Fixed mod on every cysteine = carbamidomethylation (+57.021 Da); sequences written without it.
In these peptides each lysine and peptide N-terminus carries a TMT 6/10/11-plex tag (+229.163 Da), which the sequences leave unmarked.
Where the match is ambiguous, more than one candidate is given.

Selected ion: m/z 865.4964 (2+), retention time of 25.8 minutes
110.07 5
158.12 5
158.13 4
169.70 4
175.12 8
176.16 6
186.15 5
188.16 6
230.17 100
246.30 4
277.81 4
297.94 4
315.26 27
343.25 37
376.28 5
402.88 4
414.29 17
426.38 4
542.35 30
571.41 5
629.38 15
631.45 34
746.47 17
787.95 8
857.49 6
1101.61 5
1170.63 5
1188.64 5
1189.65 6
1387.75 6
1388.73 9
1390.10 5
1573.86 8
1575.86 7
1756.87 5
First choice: LAQSPEEDKVR
Posterior probability: 99%
Theoretical neutral mass: 1728.9776 Da
Error: +0.4 ppm
Protein match: Cardiomyopathy-associated protein 5 (Cmya5, Q70KF4)
Organism: Mus musculus
What each peak is: 175.12: y1, 631.45: y3, 746.47: y4, 1101.61: y7, 1188.64: y8, 343.25: b1, 414.29: b2, 542.35: b3, 629.38: b4, 1170.63: y8-H2O, 315.26: a1, 230.17: tag ion, 1189.65: y8 iso1

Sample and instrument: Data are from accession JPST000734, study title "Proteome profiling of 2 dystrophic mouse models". This one is from Mus musculus. Sample conditions: strain: C57BL/6 background; material: tibialis anterior muscle; health: mixed: healthy and Duchenne muscular dystrophy models; multiplexed genotypes: wild type, mdx, mdx52 (3 mice each); fraction: IEF fraction 65. Enzymatic digestion was performed using trypsin. Recorded with HCD fragmentation (instrument: Q Exactive).